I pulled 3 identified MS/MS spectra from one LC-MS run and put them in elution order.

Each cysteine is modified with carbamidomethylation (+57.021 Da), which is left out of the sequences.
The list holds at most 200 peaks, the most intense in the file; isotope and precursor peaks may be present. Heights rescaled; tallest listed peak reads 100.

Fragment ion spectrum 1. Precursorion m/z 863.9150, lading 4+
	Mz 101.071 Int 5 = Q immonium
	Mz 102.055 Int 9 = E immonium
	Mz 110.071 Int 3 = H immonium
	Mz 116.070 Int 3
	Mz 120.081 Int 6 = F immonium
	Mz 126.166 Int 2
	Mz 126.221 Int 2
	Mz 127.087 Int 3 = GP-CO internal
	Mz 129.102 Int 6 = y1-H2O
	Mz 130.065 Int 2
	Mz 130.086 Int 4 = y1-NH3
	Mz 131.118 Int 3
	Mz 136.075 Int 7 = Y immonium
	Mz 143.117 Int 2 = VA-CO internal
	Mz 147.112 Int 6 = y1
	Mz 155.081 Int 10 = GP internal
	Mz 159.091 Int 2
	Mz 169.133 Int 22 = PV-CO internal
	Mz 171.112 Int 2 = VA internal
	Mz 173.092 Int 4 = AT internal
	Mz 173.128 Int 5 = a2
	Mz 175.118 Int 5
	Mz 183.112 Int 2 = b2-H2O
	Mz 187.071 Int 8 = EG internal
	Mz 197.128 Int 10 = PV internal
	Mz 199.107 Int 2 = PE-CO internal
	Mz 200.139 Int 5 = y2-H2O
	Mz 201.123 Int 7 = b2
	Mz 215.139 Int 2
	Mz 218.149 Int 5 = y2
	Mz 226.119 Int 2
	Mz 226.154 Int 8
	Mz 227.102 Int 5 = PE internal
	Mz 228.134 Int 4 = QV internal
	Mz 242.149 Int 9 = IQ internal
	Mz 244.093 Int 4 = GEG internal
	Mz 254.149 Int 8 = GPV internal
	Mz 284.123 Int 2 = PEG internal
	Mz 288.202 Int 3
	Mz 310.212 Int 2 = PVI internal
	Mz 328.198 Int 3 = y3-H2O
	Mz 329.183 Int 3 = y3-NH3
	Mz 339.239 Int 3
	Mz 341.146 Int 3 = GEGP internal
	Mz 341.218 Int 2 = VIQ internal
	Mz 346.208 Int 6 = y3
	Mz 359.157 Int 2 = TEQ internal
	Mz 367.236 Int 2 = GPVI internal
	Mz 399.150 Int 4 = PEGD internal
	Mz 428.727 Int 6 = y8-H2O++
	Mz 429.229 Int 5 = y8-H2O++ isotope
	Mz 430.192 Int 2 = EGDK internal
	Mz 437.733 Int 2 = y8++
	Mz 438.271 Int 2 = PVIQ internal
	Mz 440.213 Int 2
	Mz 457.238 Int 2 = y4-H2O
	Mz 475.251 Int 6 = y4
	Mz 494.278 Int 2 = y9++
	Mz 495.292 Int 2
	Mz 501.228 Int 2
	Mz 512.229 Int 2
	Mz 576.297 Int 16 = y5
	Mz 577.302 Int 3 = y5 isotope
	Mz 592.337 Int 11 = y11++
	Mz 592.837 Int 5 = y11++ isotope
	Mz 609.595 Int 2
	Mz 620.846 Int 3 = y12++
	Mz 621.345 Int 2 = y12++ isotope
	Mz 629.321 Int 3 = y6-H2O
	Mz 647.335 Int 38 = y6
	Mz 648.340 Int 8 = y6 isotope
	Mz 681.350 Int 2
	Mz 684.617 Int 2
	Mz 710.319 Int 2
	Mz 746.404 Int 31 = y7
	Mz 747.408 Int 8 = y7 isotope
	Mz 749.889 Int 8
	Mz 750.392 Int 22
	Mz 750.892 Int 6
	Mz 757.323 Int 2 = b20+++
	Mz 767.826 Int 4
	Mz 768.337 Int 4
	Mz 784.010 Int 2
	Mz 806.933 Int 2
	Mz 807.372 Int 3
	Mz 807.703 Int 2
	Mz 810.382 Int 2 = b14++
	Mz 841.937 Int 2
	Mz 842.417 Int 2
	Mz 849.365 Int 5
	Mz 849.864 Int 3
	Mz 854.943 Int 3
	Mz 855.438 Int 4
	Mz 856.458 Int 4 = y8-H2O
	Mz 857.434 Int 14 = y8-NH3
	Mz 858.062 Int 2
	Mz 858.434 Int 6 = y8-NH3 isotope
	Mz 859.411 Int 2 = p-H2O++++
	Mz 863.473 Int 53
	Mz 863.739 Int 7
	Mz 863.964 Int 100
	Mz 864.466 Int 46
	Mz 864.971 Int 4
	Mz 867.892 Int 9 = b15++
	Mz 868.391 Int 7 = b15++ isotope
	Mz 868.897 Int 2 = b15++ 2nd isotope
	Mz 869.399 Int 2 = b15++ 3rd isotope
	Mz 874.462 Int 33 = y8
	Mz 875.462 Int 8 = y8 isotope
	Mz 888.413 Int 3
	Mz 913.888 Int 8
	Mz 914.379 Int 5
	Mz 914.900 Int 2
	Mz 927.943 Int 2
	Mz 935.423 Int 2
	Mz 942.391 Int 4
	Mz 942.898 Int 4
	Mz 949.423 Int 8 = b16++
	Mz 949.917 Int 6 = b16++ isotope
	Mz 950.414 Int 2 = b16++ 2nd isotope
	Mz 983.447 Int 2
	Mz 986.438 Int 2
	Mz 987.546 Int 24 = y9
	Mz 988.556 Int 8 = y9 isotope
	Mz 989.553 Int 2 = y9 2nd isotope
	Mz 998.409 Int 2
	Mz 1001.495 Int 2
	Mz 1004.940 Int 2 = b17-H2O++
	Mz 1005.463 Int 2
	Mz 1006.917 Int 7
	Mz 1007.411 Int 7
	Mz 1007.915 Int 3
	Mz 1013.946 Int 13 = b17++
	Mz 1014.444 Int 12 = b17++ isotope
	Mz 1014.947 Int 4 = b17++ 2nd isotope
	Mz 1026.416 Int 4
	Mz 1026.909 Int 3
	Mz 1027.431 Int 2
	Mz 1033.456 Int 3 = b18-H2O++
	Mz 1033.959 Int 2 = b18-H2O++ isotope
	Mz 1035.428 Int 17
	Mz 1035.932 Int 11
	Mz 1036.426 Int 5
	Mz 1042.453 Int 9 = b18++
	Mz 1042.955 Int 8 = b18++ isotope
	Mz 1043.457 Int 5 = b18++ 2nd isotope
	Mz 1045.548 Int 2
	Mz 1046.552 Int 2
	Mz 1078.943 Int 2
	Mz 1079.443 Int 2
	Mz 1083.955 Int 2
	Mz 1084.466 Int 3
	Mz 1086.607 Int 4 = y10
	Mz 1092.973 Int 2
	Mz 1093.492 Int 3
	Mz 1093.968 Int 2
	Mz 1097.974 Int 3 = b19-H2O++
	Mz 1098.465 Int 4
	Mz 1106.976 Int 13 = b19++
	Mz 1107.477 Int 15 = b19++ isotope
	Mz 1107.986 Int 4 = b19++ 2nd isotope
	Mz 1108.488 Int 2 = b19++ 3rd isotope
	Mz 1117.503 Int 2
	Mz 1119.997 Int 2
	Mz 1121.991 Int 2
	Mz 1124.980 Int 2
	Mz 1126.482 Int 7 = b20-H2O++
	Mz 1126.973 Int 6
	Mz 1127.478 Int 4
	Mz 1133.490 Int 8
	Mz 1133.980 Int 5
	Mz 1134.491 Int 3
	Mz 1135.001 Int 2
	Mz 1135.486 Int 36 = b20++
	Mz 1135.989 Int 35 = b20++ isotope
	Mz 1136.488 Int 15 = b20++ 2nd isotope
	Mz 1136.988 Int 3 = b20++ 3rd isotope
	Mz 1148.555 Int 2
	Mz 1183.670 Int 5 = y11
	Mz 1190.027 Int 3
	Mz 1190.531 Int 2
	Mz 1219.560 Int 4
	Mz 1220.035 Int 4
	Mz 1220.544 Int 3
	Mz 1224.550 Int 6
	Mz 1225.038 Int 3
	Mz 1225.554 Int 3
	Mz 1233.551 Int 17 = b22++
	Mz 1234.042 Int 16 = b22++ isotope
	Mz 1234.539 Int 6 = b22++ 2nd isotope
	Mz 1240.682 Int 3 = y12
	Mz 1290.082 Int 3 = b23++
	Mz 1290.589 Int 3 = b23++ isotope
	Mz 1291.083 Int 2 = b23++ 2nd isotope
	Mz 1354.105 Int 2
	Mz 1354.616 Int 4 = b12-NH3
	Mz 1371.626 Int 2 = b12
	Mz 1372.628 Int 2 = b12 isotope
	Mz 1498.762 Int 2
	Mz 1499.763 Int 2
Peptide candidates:
* LSPEGDKTQMHFTFDYEGEGPVIQVATEQAK - 99%

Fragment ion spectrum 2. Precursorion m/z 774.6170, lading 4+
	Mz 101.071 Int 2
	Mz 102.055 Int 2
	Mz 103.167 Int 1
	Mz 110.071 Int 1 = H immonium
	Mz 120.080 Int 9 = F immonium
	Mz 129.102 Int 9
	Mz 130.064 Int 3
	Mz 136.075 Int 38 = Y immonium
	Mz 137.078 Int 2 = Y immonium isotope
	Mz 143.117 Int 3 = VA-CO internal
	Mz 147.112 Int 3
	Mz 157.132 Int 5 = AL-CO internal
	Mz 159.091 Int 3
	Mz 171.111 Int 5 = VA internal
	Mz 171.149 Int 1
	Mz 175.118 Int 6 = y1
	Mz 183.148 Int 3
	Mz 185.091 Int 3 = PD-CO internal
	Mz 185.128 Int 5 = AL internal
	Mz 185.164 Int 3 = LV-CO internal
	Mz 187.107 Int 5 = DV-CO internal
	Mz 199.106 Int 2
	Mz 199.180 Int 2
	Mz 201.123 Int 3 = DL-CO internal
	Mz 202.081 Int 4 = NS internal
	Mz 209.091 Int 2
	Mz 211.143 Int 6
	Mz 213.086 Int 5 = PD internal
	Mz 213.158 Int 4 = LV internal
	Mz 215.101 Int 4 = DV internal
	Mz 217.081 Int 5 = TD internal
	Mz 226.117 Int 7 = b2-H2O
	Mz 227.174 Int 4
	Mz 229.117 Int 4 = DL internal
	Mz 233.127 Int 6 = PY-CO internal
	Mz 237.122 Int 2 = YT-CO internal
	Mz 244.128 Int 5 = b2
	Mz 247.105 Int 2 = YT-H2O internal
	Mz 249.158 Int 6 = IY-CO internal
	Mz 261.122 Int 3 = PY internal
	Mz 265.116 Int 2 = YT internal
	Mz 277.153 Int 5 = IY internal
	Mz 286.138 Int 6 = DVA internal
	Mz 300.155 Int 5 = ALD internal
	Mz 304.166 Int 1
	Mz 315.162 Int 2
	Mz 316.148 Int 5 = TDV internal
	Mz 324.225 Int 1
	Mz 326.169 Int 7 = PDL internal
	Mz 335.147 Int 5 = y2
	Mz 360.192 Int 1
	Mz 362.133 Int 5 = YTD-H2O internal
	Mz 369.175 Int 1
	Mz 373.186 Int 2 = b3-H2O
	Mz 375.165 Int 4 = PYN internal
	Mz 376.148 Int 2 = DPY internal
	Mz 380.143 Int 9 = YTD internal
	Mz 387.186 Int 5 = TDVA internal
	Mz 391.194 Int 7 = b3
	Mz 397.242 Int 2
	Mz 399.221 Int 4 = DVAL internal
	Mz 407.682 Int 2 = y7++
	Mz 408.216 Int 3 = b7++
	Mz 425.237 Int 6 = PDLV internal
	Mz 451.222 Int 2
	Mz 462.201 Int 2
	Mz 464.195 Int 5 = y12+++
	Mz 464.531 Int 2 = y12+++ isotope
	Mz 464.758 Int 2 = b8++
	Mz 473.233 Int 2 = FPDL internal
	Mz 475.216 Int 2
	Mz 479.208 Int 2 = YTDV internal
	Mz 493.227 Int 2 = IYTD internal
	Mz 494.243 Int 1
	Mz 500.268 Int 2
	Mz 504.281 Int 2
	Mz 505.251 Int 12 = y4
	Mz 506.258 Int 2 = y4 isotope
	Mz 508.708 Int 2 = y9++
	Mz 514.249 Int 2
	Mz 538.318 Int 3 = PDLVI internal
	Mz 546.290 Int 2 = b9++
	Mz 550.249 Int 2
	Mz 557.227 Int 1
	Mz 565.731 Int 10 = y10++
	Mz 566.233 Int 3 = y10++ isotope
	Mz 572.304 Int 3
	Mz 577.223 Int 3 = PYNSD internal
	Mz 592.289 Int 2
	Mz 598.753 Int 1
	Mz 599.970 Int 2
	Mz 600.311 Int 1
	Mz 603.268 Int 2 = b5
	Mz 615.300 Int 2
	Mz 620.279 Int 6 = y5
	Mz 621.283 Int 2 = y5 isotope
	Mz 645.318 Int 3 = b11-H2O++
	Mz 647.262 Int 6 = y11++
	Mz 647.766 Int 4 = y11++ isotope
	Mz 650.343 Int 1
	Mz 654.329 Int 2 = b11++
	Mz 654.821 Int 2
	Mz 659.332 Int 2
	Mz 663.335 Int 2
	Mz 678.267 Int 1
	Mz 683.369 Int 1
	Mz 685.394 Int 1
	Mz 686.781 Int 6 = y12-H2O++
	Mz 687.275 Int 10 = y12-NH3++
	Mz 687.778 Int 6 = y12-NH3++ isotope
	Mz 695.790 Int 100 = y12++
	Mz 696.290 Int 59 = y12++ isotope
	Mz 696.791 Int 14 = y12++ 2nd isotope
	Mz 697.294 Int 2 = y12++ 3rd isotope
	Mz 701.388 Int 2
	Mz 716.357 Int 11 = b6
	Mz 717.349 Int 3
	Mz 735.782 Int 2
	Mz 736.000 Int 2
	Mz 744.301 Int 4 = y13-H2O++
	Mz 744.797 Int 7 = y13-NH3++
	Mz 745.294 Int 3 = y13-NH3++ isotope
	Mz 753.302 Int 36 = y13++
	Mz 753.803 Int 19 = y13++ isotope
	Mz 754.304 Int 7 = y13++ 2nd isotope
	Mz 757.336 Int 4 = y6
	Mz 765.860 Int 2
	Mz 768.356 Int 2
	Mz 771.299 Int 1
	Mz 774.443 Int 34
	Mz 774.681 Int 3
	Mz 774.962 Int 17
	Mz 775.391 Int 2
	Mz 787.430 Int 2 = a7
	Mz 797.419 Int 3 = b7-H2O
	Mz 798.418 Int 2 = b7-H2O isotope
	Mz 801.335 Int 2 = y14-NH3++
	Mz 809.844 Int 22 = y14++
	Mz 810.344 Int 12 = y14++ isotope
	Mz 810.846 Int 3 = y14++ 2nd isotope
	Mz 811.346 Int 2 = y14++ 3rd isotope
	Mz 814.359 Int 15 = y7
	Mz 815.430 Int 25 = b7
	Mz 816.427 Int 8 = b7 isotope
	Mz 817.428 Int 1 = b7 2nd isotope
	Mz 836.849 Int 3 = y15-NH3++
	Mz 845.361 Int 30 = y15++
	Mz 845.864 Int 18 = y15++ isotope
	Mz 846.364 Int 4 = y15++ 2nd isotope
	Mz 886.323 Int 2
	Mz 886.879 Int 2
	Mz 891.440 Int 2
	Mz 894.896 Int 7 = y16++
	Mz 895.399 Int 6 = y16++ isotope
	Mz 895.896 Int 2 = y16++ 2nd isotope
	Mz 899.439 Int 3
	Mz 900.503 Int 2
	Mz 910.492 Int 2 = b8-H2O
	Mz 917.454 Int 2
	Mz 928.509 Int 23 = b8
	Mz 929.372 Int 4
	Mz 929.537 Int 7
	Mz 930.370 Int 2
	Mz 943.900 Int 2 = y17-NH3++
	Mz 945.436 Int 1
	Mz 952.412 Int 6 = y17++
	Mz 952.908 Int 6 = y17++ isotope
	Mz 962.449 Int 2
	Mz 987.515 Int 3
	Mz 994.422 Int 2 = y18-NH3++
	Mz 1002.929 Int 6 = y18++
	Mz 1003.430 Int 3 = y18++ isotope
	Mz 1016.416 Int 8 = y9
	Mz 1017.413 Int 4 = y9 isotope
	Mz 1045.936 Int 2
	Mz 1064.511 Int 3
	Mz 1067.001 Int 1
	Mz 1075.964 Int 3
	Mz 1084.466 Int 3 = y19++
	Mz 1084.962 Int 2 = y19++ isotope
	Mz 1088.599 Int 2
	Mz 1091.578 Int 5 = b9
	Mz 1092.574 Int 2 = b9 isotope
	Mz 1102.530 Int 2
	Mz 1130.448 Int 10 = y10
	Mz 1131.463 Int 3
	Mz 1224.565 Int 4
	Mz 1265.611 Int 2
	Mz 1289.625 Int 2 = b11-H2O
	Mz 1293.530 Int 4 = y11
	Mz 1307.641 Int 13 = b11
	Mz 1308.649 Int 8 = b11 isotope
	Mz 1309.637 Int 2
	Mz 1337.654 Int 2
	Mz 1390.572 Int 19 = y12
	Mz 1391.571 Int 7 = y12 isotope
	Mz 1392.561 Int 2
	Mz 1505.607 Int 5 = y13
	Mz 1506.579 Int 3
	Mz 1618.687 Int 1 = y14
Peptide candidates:
* DKFPDLVIYTDVALDPYNSDGHDGICR - 99%

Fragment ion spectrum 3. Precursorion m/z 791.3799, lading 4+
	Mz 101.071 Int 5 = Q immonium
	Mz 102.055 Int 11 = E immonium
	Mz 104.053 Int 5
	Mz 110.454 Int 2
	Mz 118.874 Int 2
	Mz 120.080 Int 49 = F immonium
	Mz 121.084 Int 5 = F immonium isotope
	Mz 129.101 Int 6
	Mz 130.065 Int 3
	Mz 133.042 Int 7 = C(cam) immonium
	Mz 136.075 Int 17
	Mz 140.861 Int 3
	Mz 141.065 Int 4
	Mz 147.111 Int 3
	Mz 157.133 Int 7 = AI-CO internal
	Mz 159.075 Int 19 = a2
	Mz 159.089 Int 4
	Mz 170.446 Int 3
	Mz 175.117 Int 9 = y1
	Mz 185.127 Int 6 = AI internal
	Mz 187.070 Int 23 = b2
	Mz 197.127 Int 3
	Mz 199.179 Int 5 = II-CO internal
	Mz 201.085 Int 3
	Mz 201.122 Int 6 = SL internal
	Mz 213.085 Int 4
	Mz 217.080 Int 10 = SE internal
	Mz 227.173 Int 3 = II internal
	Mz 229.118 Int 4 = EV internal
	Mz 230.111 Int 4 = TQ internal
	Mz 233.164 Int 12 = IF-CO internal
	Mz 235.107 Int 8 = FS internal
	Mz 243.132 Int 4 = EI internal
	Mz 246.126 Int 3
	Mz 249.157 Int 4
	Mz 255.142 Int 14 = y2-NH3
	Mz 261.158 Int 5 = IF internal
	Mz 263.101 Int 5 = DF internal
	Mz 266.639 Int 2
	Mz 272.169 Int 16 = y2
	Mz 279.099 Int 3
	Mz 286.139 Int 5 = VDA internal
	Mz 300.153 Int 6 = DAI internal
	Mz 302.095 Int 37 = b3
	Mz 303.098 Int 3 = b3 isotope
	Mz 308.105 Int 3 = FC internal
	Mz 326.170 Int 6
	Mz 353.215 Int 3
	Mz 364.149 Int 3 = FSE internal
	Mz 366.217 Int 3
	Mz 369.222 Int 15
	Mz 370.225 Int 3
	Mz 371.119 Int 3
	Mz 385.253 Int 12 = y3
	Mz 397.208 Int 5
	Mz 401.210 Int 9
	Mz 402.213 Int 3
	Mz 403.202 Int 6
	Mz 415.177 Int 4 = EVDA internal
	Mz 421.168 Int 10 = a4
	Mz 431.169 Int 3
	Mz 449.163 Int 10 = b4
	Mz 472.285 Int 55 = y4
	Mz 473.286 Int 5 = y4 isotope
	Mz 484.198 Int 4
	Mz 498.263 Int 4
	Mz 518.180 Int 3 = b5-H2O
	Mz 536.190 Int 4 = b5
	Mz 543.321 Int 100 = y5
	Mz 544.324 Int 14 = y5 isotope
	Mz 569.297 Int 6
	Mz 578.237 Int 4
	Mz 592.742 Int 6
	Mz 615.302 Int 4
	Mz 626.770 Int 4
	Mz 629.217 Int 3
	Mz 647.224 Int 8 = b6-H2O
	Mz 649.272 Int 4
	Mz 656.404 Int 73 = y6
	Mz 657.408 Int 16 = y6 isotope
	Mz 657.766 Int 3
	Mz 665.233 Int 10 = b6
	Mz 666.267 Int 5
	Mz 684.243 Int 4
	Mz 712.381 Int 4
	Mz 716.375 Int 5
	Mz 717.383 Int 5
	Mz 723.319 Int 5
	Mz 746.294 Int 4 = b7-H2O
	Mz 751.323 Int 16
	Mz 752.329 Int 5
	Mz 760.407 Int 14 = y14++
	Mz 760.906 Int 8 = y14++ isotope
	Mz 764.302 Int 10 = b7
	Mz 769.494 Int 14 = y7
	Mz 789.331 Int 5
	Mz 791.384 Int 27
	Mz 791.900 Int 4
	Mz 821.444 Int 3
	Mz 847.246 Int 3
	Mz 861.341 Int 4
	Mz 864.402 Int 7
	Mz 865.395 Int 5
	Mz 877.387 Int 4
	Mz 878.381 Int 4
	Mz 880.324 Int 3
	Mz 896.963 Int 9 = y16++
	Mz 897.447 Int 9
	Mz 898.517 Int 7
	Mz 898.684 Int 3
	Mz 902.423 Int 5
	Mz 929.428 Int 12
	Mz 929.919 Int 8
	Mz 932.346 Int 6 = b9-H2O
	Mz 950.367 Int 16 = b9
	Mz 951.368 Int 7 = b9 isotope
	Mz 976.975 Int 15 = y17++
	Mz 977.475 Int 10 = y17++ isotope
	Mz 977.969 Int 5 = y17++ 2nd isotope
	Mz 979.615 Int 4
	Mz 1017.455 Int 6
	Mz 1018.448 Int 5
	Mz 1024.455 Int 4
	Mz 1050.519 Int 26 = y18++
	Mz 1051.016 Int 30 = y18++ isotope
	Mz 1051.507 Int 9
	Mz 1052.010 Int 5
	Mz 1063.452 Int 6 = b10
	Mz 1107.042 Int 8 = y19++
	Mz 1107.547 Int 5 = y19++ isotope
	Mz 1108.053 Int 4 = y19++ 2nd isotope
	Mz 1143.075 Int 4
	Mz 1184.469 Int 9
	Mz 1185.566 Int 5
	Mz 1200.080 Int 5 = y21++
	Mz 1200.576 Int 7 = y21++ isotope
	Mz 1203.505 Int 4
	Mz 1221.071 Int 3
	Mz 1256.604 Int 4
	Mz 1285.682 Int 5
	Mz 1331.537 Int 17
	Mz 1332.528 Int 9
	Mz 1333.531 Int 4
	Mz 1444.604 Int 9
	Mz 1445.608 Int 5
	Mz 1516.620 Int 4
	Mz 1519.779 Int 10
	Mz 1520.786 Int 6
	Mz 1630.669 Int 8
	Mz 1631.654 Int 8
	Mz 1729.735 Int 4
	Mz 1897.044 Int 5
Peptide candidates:
* DADFSEVDAIFCCLPHGTTQEIIASLPR - 99%

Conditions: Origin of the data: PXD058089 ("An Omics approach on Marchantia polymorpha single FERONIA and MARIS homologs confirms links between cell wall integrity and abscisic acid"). The material is from Marchantia polymorpha. Recorded for this sample: run type: fraction series; material: thallus with rhizoids; pooled conditions: Tak-1, Tak-2, Mpfer-1, Mpmri-1; extract: strong cation exchange fractionation; fraction: SCX fraction 8. The digest was prepared with trypsin. Measured on Q Exactive Plus (HCD).